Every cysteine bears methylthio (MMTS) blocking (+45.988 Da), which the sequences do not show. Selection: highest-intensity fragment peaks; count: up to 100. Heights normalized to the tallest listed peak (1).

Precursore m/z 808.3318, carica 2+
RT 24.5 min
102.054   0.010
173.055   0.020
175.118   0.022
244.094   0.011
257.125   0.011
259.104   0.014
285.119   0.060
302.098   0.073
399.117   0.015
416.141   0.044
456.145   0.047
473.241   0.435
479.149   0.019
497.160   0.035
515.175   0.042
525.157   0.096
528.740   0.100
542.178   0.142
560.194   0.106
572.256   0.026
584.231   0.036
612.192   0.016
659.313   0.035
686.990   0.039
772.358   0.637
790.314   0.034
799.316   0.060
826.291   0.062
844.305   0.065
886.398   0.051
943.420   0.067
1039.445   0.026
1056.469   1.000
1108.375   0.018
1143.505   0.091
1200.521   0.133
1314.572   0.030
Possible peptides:
1. DGENGSP(ox)GNP(ox)GEP(ox)GQR 0.75
Precursor neutral mass: 1614.649 Da
Peak annotations: [(175.118, "y1"), (473.241, "y4"), (659.313, "y6"), (772.358, "y7"), (886.398, "y8"), (943.420, "y9"), (1056.469, "y10"), (528.740, "y10++"), (1143.505, "y11"), (572.256, "y11++"), (1200.521, "y12"), (1314.572, "y13"), (173.055, "b2"), (302.098, "b3"), (416.141, "b4"), (560.194, "b6"), (844.305, "b9"), (1039.445, "y10-NH3"), (399.117, "b4-NH3"), (542.178, "b6-H2O"), (826.291, "b9-H2O"), (799.316, "precursor-H2O++"), (244.094, "int EN"), (259.104, "int NGS"), (285.119, "int P(ox)GN"), (584.231, "int P(ox)GNP(ox)GE"), (102.054, "E immonium")]

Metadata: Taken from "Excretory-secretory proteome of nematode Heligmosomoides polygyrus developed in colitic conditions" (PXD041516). Derived from Heligmosomoides polygyrus bakeri. Recorded for this sample: material: excretory-secretory products; time: L4 stage (6 days post infection). The digestion used trypsin. Spectra from LTQ Orbitrap Elite.